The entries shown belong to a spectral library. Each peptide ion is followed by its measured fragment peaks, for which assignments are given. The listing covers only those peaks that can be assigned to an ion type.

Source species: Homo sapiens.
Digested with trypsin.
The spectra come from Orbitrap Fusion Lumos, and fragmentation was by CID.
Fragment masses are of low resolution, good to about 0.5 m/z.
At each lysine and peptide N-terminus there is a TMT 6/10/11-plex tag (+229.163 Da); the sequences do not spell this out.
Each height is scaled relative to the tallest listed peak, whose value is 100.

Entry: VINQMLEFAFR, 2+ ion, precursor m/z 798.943
301.19; 12 (a1)
329.21; 69 (b1)
442.27; 36 (b2)
540.17; 83 (y4)
541.12; 15 (y4 iso1)
556.30; 20 (b3)
684.43; 49 (b4)
782.21; 22 (y6)
790.31; 57 (precursor-H2O(2+))
815.37; 52 (b5)
816.39; 19 (b5 iso1)
913.43; 20 (y7)
928.45; 27 (b6)
1041.43; 22 (y8)
1042.32; 12 (y8 iso1)
1057.51; 81 (b7)
1058.43; 13 (b7 iso1)
1155.41; 71 (y9)
1156.49; 13 (y9 iso1)
1204.56; 39 (b8)
1268.52; 100 (y10)
1269.45; 52 (y10 iso1)
1422.73; 21 (b10)
Estimated probability: 99%